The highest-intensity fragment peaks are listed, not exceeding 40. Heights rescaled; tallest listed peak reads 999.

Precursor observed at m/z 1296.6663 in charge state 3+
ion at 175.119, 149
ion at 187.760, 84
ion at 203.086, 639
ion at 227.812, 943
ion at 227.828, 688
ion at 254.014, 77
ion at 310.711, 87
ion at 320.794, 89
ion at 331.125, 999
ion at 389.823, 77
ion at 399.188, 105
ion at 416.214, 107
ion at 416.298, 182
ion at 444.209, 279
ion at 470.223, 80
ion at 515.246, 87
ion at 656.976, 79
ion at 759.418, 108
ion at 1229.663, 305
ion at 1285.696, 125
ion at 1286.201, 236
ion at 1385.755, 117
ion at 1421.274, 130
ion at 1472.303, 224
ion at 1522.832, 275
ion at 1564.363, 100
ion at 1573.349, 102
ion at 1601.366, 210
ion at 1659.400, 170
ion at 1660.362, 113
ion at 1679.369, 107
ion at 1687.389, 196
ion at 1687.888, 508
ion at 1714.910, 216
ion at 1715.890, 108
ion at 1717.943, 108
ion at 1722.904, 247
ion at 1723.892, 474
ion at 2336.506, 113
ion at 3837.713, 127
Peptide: TNDIAGDGTTTATVLAQAILNEGIKSVTAGMNPMDLKR
Assignment confidence: 90%
Other candidates: none in contention
Modified residues: none; Formula: C163H279N47O58S2; Monoisotopic mass: 3886.9769 Da; Mass error: +0.1 ppm; Backbone bonds with an ion: 11 of 37; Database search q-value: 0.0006; Neutral mass: 3886.977 Da; Order not fixed by the main ion series: T1-D3, G6-D7, G8-T11, T13-V14, L15-N32, P33-M34, L36-K37
Assigned peaks: 175.119 -> y1 +R | 416.298 -> y3 +LK | 759.418 -> y6 +PMD | 1285.696 -> y24++ | 1385.755 -> y26++ +TV | 1421.274 -> y27++ +A | 1601.366 -> y31++ | 1687.389 -> y33++ +GD | 1722.904 -> y34++ +A | 331.125 -> b3 +TND | 444.209 -> b4 +I | 515.246 -> b5 +A | 1679.369 -> b34++ | 416.214 -> a4 | 1286.201 -> y24++ isotope | 1687.888 -> y33++ isotope

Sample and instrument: The proteins were cleaved with trypsin. The mass spectrometer was Orbitrap Exploris 240.